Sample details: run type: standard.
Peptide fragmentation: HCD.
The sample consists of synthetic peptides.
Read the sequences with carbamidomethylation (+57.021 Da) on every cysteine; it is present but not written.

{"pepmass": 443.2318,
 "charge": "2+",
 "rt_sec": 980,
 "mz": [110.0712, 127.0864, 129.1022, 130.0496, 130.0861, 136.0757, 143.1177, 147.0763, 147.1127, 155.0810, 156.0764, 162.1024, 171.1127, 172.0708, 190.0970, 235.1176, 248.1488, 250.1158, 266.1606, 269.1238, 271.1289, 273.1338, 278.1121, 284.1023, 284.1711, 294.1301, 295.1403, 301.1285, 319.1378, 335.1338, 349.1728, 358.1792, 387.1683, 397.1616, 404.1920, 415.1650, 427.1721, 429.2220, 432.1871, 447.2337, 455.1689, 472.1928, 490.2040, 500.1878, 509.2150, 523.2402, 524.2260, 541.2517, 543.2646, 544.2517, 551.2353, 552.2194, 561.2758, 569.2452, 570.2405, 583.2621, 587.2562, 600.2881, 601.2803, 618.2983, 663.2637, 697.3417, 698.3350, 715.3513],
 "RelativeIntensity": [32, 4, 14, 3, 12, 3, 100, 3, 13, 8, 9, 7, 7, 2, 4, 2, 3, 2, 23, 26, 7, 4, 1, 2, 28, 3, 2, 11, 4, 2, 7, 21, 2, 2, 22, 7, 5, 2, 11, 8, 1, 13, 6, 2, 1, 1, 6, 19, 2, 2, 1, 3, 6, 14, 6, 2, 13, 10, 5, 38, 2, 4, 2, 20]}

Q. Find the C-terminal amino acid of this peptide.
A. Residue: lysine (K).

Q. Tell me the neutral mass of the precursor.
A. It comes to 884.449 Da, via (m/z − 1.00728) × 2.

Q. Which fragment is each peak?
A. y(1) = 147.1127, y(2) = 284.1711, y(3) = 447.2337, y(4) = 561.2758, y(5) = 618.2983, y(6) = 715.3513, y(6)++ = 358.1792, b(2) = 171.1127, y(1)-H2O = 129.1022, y(1)-NH3 = 130.0861, y(2)-H2O = 266.1606, y(3)-H2O = 429.2220, y(4)-H2O = 543.2646, y(4)-NH3 = 544.2517, a(2) = 143.1177, internal PG-CO = 127.0864, internal PG = 155.0810, internal GN = 172.0708, internal NY-CO = 250.1158, internal PGN = 269.1238, internal YH-CO = 273.1338, internal NY = 278.1121, internal YH = 301.1285, internal GNY = 335.1338, internal PGNY = 432.1871, internal GNYH = 472.1928, internal PGNYH = 569.2452, imm(H) = 110.0712, imm(Y) = 136.0757

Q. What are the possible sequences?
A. GLPGNYHK [0.99]